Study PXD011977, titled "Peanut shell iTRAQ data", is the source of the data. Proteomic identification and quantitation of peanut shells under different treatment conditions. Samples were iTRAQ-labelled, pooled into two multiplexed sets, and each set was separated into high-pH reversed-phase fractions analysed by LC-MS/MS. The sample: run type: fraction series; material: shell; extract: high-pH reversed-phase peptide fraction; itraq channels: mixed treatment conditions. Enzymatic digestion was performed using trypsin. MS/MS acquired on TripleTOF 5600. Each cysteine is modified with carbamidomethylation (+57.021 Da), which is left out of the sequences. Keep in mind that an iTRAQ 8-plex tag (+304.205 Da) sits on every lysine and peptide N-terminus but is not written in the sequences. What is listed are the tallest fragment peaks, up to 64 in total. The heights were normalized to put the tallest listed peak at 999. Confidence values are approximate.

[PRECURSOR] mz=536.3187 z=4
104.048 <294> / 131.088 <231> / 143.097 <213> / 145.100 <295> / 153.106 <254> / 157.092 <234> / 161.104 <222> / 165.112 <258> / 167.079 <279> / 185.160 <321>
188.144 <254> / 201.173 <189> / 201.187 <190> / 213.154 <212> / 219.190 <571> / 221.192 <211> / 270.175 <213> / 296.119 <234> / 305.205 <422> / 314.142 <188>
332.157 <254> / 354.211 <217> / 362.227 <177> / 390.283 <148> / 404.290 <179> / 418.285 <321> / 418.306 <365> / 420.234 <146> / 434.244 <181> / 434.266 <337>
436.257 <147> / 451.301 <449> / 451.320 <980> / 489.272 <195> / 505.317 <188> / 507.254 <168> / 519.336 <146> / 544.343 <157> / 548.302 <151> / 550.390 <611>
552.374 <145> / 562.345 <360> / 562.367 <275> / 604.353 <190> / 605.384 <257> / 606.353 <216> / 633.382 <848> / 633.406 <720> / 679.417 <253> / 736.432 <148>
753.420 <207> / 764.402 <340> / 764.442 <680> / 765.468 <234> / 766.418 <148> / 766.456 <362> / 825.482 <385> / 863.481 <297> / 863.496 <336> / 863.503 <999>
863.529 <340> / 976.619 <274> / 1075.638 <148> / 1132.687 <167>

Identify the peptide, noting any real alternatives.
ISGAMVLVGFPSEVK
Match confidence: 99%

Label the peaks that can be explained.
332.157 (FPS internal) | 451.320 (y1) | 505.317 (b2) | 544.343 (b3-H2O) | 550.390 (y2) | 562.345 (b3) | 633.382 (b4) | 679.417 (y3) | 736.432 (a5) | 764.442 (b5) | 766.456 (y4) | 863.496 (b6) | 863.503 (y5) | 1075.638 (b8) | 1132.687 (b9)

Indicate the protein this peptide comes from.
Enoyl reductase (ER) domain-containing protein (Ahy_B03g063325, A0A444ZWU7), residues 341 to 355.

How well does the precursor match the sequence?
Calculated m/z 536.3168 implies an error of +3.6 ppm.